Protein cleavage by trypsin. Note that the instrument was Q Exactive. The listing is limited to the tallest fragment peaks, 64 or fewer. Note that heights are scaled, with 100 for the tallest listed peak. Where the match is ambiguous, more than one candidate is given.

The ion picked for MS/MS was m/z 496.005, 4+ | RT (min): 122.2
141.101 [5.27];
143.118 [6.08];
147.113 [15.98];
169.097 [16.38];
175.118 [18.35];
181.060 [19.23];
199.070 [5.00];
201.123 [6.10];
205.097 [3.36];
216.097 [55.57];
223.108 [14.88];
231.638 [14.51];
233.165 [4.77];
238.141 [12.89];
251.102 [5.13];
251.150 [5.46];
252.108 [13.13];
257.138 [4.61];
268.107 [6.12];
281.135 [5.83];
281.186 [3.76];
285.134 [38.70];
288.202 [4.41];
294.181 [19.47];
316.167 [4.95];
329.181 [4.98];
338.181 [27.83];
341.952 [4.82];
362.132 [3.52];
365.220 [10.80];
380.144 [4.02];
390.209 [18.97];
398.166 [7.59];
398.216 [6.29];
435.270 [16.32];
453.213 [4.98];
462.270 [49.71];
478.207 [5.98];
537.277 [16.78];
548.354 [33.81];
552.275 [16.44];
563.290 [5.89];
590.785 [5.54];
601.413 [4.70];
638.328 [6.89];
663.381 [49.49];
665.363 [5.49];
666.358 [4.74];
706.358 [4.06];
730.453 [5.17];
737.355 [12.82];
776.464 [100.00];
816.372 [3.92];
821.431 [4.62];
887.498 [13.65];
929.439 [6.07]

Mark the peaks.
147.113 (y1+), 231.638 (y4++), 257.138 (a2+), 285.134 (b2+), 294.181 (y2+), 316.167 (internal AMI), 365.220 (y3+), 398.216 (b3+), 462.270 (y4+), 478.207 (internal HNPE), 563.290 (b15+++), 590.785 (b10++), 816.372 (b7+), 929.439 (b8+)

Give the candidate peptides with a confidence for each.
FHLESAMIHNPEIPAFK
Estimated probability: 0.99
Not ruled out: n/a

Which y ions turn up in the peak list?
y1, y2, y3 and y4.

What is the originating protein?
2-(3-amino-3-carboxypropyl)histidine synthase subunit 1 (DPH1, P40487), residues 260 to 276.